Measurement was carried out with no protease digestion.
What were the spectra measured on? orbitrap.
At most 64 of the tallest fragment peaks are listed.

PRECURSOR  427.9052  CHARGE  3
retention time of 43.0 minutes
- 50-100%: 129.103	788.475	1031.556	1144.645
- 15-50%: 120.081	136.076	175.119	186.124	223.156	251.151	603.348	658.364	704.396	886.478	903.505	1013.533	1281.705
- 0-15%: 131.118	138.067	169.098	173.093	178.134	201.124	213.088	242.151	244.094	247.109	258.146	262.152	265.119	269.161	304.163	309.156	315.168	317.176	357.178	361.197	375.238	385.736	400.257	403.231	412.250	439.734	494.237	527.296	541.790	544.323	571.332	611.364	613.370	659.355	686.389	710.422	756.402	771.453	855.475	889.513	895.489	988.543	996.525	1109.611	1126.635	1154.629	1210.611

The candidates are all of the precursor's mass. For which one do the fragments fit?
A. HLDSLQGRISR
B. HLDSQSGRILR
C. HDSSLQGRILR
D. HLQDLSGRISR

Choose D, HLQDLSGRISR. Counting the matched b and y ions gives 6 for A, 4 for B, 2 for C and 10 for D.

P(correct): 99%
Peak annotations: [(175.119, "y1"), (201.124, "int(LS)"), (223.156, "a2"), (242.151, "int(LQ)"), (244.094, "int(QD)"), (251.151, "b2"), (258.146, "int(LSG)"), (262.152, "y2"), (304.163, "b5(2+)"), (357.178, "int(LQD)"), (361.197, "b3-H2O"), (375.238, "y3"), (385.736, "y7-H2O(2+)"), (494.237, "b4"), (571.332, "y5-NH3"), (658.364, "y6-NH3"), (771.453, "y7-NH3"), (788.475, "y7"), (886.478, "y8-NH3"), (903.505, "y8"), (1031.556, "y9"), (1126.635, "y10-H2O"), (1144.645, "y10"), (1281.705, "prec")]